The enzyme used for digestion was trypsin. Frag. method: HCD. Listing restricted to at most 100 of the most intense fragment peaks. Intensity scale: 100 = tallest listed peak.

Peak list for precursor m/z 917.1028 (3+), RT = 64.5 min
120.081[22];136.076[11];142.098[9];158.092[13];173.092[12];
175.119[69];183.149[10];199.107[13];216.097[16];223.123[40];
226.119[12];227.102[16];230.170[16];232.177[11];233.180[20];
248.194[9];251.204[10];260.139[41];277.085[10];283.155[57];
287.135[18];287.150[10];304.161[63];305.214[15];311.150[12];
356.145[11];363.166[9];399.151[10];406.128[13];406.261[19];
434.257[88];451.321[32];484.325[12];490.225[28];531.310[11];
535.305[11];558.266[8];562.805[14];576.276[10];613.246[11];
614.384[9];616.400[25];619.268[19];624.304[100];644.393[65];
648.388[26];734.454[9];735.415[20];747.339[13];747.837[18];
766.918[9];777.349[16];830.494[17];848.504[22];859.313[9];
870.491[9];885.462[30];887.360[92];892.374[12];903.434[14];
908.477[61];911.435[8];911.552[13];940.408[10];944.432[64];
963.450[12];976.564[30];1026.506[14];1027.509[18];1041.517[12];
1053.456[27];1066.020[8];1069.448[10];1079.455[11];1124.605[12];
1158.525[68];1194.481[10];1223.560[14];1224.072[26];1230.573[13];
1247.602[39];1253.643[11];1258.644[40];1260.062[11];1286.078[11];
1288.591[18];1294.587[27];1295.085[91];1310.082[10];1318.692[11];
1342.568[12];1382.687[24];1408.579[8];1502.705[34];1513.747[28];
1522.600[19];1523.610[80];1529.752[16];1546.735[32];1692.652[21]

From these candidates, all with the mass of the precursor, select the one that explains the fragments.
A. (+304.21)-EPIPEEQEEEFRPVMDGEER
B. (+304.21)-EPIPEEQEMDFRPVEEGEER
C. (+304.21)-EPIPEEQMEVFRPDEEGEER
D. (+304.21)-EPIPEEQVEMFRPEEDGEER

B: (+304.21)-EPIPEEQEMDFRPVEEGEER. Compare the matched b and y ions: 12 for A, 18 for B, 14 for C and 11 for D.

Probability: 99%
Assigned peaks:
  175.119 y1
  304.161 y2
  490.225 y4
  619.268 y5
  944.432 y8
  1247.602 y10
  624.304 y10++
  747.339 y12++
  940.408 y15++
  1053.456 y17++
  1158.525 y19++
  434.257 b1
  531.310 b2
  644.393 b3
  870.491 b5
  1502.705 b10
  903.434 b12++
  1066.020 b15++
  158.092 y1-NH3
  287.135 y2-NH3
  1230.573 y10-NH3
  406.261 a1
  616.400 a3
  911.435 p-NH3+++
  356.145 internal PEE
  613.246 internal PEEQE
  120.081 imm F
  305.214 tag ion
  747.837 y12++ isotope